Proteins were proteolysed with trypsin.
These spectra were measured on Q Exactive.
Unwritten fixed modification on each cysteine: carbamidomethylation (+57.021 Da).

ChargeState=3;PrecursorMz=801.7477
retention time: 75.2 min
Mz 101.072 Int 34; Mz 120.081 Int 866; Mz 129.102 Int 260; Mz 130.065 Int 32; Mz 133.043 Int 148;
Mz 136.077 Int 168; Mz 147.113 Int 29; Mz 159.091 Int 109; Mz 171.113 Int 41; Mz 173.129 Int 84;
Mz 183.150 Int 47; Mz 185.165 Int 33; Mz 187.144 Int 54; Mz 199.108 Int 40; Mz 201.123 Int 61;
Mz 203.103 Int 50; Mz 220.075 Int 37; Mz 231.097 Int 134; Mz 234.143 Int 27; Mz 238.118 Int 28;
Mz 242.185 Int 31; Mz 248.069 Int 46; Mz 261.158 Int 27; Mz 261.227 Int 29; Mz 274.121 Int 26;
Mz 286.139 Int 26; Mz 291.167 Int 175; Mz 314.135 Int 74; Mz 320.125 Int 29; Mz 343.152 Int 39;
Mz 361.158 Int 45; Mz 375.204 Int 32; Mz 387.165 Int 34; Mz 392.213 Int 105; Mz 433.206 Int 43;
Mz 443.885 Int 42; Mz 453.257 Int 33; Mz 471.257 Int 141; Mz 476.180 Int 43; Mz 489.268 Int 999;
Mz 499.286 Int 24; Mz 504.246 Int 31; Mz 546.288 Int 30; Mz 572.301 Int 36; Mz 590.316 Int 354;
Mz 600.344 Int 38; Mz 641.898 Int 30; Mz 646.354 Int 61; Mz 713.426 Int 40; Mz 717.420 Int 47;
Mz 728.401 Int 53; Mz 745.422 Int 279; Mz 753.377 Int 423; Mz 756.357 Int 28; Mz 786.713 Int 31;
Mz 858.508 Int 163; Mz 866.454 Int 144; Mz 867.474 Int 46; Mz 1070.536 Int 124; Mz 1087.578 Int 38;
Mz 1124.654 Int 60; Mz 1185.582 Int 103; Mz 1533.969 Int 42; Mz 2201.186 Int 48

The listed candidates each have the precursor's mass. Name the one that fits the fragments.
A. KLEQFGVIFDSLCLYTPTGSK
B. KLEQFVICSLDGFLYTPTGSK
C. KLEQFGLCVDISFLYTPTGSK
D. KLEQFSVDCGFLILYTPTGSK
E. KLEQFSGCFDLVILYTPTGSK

B, sequence KLEQFVICSLDGFLYTPTGSK. Ion matches (b and y): 11 for A, 15 for B, 11 for C, 11 for D and 11 for E.

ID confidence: secure
Labelled peaks: {"imm Q": 101.072, "imm F": 120.081, "y_1-H2O+": 129.102, "imm C(cam)": 133.043, "imm Y": 136.077, "y_1+": 147.113, "internal TP-CO": 171.113, "internal SL-CO": 173.129, "internal TP": 199.108, "internal SL": 201.123, "internal CS-CO": 220.075, "y_2+": 234.143, "b_2+": 242.185, "internal CS": 248.069, "internal FL": 261.158, "internal IC": 274.121, "internal LDG": 286.139, "y_3+": 291.167, "internal DGF": 320.125, "internal QFV": 375.204, "y_4+": 392.213, "internal LDGF": 433.206, "y_5-H2O+": 471.257, "internal CSLD": 476.180, "y_5+": 489.268, "b_4+": 499.286, "internal EQFV": 504.246, "y_6-H2O+": 572.301, "y_6+": 590.316, "b_5+": 646.354, "b_6-NH3+": 728.401, "b_6+": 745.422, "y_7+": 753.377, "b_7+": 858.508, "y_8+": 866.454, "y_10+": 1070.536, "b_9-H2O+": 1087.578, "y_11+": 1185.582}